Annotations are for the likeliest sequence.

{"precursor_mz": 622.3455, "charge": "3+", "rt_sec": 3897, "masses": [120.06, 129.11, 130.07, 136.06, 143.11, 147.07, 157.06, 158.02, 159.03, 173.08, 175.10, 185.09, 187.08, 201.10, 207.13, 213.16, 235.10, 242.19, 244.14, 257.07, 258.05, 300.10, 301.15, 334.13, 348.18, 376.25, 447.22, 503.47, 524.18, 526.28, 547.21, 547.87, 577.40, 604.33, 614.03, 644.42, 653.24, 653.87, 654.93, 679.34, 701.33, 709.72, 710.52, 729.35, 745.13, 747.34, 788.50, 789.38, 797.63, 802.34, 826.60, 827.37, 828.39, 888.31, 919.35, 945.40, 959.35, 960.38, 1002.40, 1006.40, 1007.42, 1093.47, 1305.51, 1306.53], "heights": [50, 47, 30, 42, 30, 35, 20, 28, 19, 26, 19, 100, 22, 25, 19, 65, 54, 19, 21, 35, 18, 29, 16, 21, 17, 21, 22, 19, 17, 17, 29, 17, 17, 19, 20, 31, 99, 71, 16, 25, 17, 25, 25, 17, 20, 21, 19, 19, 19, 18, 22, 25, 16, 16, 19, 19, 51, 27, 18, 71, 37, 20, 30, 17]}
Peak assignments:
mz,ion
147.07,y1+ +K
187.08,y3++ +LL
1006.40,y9+
1093.47,y10+ +S
547.21,y10++
1305.51,y12+ +PD
653.24,y12++
709.72,y13++ +L
827.37,y15++ +YA
213.16,b2+ +IV
376.25,b3+ +Y
447.22,b4+ +A
747.34,b14++
129.11,y1-H2O+
242.19,y2-H2O+
644.42,y12-H2O++
185.09,a2+
348.18,a3+
136.06,immonium Y
1007.42,y9+ M+1
1306.53,y12+ M+1
Peptide candidates: {"IVYALPDSPDANHVLLK": "secure, 99%"}
Elemental formula: C86H137N21O25
Theoretical neutral mass: 1864.0094 Da
Precursor error: +2.8 ppm
Intensity explained: 43%
Backbone bonds with an ion: 8 of 16
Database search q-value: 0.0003
Stretches of unproven order: I1-V2, P6-D7, P9-V14

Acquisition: The material is from Exaiptasia diaphana. Recorded for this sample: material: host tissue fraction (symbionts removed). Enzymatic digestion was performed using trypsin. For these measurements the instrument was Orbitrap Fusion Lumos and fragmentation was done by HCD. Fragment m/z values are accurate only to about 0.5.